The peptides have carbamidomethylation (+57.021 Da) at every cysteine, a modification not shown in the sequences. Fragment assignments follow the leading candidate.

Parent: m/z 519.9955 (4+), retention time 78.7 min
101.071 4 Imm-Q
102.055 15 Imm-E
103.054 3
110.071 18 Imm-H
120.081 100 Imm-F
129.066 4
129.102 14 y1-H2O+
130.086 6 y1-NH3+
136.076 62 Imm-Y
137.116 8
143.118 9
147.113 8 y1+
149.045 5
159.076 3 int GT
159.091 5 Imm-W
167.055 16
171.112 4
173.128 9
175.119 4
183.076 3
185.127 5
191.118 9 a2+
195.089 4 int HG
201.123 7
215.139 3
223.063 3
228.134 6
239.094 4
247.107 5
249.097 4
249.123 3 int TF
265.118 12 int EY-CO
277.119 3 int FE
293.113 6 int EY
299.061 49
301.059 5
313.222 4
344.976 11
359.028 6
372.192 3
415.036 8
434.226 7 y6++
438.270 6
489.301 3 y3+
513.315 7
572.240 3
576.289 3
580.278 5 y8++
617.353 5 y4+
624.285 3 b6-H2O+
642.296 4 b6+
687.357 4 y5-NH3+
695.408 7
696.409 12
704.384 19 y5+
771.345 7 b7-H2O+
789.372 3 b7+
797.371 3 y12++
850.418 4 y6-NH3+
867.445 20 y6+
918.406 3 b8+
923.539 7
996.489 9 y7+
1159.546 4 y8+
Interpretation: FAQHGTFEYEYSQRWK
ID confidence: almost certain, 99%
Elemental formula: C97H129N25O27 | Calculated mass: 2075.9490 Da | Error: +1.9 ppm | Bonds covered: 10 of 15 | Source protein: Splicing factor, proline- and glutamine-rich (SFPQ, P23246) | Residues: 480-495 | Organism: Homo sapiens | Precursor neutral mass: 2075.953 Da

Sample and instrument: Sample source (organism): Homo sapiens. Conditions of this sample: material: breast tumour tissue (FFPE) spiked with super-SILAC mix. The proteins were cleaved with trypsin. Fragmentation method: HCD.